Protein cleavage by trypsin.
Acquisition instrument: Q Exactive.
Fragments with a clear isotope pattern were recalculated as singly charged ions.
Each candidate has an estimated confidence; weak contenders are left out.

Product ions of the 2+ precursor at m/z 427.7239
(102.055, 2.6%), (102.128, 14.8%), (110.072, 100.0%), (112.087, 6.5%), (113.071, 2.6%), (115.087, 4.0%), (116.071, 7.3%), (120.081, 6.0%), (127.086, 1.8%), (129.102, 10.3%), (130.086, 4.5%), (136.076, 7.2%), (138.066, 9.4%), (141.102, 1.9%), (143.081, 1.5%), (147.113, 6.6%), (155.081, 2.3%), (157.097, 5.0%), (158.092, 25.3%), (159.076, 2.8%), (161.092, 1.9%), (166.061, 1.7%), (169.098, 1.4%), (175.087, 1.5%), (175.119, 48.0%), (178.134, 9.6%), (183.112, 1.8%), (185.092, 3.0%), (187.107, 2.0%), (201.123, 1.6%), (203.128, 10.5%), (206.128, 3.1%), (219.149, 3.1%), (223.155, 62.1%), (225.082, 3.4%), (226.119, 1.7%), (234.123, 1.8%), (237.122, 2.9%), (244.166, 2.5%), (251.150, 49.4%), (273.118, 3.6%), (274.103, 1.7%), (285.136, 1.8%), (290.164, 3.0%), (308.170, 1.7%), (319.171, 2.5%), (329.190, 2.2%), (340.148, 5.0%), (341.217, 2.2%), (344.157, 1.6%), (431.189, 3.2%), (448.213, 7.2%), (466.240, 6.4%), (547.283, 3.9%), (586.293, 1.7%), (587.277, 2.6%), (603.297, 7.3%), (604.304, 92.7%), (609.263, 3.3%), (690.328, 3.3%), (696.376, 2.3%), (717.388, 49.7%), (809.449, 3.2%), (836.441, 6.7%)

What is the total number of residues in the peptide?
8 residues.

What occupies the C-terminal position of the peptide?
R (arginine).

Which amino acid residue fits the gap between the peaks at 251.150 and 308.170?
They sit 57.020 apart, and that matches glycine (G) (residue mass 57.021).

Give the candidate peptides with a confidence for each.
- HLGVSADR	probable, 90%

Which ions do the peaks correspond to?
imm H at 110.07; imm R-NH3 at 112.09; internal GV-CO at 129.10; internal GV at 157.10; y1-NH3 at 158.09; internal SA at 159.08; internal VS-H2O at 169.10; y1 at 175.12; internal VS at 187.11; a2 at 223.16; b2 at 251.15; y2-NH3 at 273.12; internal SAD at 274.10; b3-H2O at 290.16; b3 at 308.17; y3-NH3 at 344.16; y4-NH3 at 431.19; y4 at 448.21; y5 at 547.28; y6-H2O at 586.29; y6-NH3 at 587.28; y6 at 604.30; y7 at 717.39

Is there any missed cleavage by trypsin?
No, none.

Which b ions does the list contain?
b2 and b3.

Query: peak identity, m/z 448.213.
m/z 448.213 corresponds to y4, i.e. the last 4 residues (SADR), charge 1+.

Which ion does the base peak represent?
m/z 110.072 is labelled imm H, which refers to the immonium ion of histidine.